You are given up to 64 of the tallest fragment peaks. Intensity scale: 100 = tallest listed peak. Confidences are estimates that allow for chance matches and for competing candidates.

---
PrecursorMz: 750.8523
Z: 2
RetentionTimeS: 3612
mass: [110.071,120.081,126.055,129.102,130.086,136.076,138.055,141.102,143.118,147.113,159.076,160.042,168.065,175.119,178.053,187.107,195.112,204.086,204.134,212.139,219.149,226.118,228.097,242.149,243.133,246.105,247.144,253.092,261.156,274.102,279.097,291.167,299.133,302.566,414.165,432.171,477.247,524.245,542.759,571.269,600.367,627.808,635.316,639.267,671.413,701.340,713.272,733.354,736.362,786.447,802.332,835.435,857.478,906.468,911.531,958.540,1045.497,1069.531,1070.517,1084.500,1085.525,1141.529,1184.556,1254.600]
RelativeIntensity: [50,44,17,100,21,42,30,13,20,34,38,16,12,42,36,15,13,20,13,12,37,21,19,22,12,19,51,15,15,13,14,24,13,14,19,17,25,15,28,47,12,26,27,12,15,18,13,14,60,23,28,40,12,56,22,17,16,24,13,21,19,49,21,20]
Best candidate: TGSADYAVTGTWSGK (firm)
Modified residues: none; Mass error: +0.5 ppm; Intensity explained: 40%; Backbone bonds with an ion: 12 of 14; Protein match: phosphoserine transaminase (GEV33_011539, A0A8J6L500); Residues: 94-108; Species: Tenebrio molitor; Order not shown by the fragments: T1-G2, G10-T11
Annotated peaks:
- 129.102: y1-H2O+
- 130.086: y1-NH3+
- 136.076: immonium Y
- 147.113: y1+
- 159.076: b2+
- 187.107: y2-NH3+
- 204.134: y2+
- 228.097: b3-H2O+
- 246.105: b3+
- 274.102: int. SAD
- 291.167: y3+
- 299.133: b4-H2O+
- 414.165: b5-H2O+
- 432.171: b5+
- 477.247: y4+
- 635.316: y6+
- 736.362: y7+
- 835.435: y8+
- 906.468: y9+
- 1069.531: y10+
- 1184.556: y11+

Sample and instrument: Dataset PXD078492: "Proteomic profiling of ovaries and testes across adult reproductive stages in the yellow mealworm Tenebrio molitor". Source organism: Tenebrio molitor. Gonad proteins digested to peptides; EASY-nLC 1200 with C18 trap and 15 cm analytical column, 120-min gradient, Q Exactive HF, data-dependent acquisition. Recorded for this sample: material: ovary; time: 1 days post-eclosion. Peptides were produced with trypsin as the protease. Instrument: Q Exactive HF (fragmentation by HCD).